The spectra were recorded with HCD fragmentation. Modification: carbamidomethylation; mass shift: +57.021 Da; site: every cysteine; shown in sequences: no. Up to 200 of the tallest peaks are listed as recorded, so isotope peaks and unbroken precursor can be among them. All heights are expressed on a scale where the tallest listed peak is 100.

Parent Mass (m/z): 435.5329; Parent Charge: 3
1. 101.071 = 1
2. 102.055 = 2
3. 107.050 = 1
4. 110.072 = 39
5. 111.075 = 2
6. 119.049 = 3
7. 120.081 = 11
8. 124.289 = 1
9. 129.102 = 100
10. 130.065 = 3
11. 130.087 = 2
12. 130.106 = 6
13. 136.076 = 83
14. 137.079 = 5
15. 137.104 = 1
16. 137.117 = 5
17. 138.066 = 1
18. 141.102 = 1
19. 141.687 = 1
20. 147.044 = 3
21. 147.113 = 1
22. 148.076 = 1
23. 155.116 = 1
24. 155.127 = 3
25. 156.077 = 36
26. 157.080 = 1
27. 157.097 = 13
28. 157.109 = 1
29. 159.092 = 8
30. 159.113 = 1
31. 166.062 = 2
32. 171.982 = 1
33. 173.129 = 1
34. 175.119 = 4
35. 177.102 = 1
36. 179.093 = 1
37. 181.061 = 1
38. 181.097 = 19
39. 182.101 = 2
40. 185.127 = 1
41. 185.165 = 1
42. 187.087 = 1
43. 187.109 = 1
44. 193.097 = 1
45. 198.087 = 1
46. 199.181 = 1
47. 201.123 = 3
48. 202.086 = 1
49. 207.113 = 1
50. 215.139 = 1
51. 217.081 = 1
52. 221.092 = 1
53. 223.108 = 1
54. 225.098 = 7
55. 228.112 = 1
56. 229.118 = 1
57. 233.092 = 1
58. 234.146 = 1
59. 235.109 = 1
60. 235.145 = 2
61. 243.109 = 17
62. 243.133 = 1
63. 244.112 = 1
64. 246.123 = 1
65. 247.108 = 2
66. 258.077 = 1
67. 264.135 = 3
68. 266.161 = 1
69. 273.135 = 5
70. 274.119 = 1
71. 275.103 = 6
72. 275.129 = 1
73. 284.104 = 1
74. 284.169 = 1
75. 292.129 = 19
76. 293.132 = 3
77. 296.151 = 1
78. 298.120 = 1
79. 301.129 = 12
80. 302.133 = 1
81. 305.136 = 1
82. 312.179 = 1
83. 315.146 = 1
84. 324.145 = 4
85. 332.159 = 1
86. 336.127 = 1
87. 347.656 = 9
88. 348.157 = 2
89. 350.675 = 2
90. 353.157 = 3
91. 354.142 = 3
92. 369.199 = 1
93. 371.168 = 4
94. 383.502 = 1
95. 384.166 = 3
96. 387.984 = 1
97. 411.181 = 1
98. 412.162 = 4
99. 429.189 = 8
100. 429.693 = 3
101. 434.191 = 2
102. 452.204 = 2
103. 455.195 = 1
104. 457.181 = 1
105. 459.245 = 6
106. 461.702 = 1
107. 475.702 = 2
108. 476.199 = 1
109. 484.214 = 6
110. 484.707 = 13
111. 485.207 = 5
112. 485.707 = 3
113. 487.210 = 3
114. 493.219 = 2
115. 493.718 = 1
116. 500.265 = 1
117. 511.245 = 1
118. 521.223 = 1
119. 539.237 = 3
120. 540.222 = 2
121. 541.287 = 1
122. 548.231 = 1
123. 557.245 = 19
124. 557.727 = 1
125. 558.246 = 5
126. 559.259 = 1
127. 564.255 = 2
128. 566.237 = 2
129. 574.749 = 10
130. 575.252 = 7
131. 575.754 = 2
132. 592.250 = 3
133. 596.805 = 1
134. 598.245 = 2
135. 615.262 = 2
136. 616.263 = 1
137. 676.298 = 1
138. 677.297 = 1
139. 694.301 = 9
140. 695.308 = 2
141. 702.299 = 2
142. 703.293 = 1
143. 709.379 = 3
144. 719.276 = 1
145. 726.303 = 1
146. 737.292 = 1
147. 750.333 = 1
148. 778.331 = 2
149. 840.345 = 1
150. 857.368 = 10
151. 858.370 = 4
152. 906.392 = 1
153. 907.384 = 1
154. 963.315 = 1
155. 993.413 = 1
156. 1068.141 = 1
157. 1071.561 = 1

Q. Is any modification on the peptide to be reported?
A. No, none to report.

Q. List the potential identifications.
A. GVYQYHWQSH (confidence 99%)

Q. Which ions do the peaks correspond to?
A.
- 101.071: immonium Q
- 110.072: immonium H
- 111.075: immonium H isotope
- 129.102: a2
- 130.106: a2 isotope
- 136.076: immonium Y
- 137.079: immonium Y isotope
- 138.066: y1-H2O
- 156.077: y1
- 157.080: y1 isotope
- 157.097: b2
- 159.092: immonium W
- 225.098: y2-H2O
- 243.109: y2
- 244.112: y2 isotope
- 264.135: int(YQ-CO)
- 273.135: int(YH-CO)
- 292.129: int(YQ)
- 293.132: int(YQ) isotope
- 296.151: int(HW-CO)
- 301.129: int(YH)
- 302.133: int(YH) isotope
- 315.146: int(WQ)
- 324.145: int(HW)
- 347.656: y5^2+
- 348.157: y5^2+ isotope
- 353.157: y3-H2O
- 354.142: y3-NH3
- 371.168: y3
- 383.502: y8^3+
- 429.189: y6^2+
- 429.693: y6^2+ isotope
- 452.204: int(HWQ)
- 455.195: int(YQY)
- 484.214: y7-H2O^2+
- 484.707: y7-NH3^2+
- 485.207: y7-NH3^2+ isotope
- 485.707: y7-NH3^2+ 2nd isotope
- 487.210: int(YHW)
- 493.219: y7^2+
- 493.718: y7^2+ isotope
- 539.237: y4-H2O
- 540.222: y4-NH3
- 557.245: y4
- 558.246: y4 isotope
- 566.237: y8-NH3^2+
- 574.749: y8^2+
- 575.252: y8^2+ isotope
- 575.754: y8^2+ 2nd isotope
- 592.250: int(YQYH)
- 676.298: y5-H2O
- 694.301: y5
- 695.308: y5 isotope
- 840.345: y6-NH3
- 857.368: y6
- 858.370: y6 isotope